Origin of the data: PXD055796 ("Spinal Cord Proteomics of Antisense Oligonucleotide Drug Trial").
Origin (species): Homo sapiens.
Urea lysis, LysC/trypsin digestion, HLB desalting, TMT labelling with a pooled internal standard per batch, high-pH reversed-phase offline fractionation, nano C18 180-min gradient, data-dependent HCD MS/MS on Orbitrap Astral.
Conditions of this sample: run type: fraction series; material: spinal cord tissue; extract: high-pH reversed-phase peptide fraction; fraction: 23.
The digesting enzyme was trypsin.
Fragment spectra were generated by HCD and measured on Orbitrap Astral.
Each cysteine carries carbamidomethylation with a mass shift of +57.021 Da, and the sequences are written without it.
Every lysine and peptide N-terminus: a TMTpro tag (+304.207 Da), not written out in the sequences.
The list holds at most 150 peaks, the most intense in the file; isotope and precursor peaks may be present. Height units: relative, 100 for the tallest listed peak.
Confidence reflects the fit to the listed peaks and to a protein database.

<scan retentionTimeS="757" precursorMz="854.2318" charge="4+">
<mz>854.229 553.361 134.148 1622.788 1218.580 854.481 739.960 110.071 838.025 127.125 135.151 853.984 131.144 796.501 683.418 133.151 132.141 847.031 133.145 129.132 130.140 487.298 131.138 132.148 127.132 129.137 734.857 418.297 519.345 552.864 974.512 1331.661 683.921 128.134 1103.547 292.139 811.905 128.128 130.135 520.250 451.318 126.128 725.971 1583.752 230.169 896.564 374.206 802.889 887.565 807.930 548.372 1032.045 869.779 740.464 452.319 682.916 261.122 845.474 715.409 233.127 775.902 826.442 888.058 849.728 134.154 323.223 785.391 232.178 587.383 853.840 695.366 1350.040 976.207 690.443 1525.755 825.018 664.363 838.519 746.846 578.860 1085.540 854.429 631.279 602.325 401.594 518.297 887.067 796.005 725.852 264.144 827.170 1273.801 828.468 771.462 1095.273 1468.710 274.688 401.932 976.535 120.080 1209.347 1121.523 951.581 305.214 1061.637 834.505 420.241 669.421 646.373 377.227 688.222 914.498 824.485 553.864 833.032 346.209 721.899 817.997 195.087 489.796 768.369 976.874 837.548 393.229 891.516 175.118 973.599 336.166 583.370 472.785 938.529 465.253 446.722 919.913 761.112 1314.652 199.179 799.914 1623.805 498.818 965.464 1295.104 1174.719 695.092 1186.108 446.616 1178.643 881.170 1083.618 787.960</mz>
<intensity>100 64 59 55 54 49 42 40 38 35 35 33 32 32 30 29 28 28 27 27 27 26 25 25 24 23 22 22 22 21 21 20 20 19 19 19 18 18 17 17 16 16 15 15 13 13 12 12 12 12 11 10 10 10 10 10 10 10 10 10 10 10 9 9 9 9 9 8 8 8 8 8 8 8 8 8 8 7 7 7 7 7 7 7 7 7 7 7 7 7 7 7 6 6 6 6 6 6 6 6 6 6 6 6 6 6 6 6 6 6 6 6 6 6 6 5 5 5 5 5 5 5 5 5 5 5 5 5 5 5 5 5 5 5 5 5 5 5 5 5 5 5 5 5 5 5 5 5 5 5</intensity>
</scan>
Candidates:
  ITPGKPYILTVPGHLDEMQLDIQAR, 99%
Elemental formula: C142[13C]14H255N35[15N]4O43S
Theoretical neutral mass: 3412.9038 Da
Matched intensity: 70%
Precursor neutral mass: 3412.898 Da
Ions assigned:
110.071 → Imm-H
126.128 → reporter ion
127.125 → reporter ion
127.132 → reporter ion
128.128 → reporter ion
128.134 → reporter ion
129.132 → reporter ion
129.137 → reporter ion
130.135 → reporter ion
130.140 → reporter ion
131.138 → reporter ion
131.144 → reporter ion
132.141 → reporter ion
132.148 → reporter ion
133.145 → reporter ion
133.151 → reporter ion
134.148 → reporter ion
134.154 → reporter ion
135.151 → reporter ion
175.118 → y1
195.087 → GH internal
233.127 → PY-CO internal
261.122 → PY internal
292.139 → PGH internal
305.214 → whole tag
374.206 → PYI internal
418.297 → b1
487.298 → y4
519.345 → b2
520.250 → PGHLD internal
553.361 → b5++
553.864 → b5++ isotope
587.383 → PGK internal
602.325 → y5
683.418 → b7++
683.921 → b7++ isotope
695.092 → b14+++
715.409 → y6
725.852 → y12-H2O++
734.857 → y12++
739.960 → b8++
740.464 → b8++ isotope
796.501 → b9++
802.889 → y14-H2O++
811.905 → y14++
826.442 → y7-NH3
838.025 → b10-H2O++
838.519 → b10-H2O++ isotope
847.031 → b10++
849.728 → precursor-H2O++++
854.229 → precursor++++
854.481 → precursor++++ isotope
887.565 → b11-H2O++
896.564 → b11++
914.498 → y21+++
973.599 → b13++
974.512 → y8
1085.540 → y9-H2O
1103.547 → y9
1218.580 → y10
1314.652 → y11-NH3
1331.661 → y11
1468.710 → y12
1525.755 → y13
1622.788 → y14
1623.805 → y14 isotope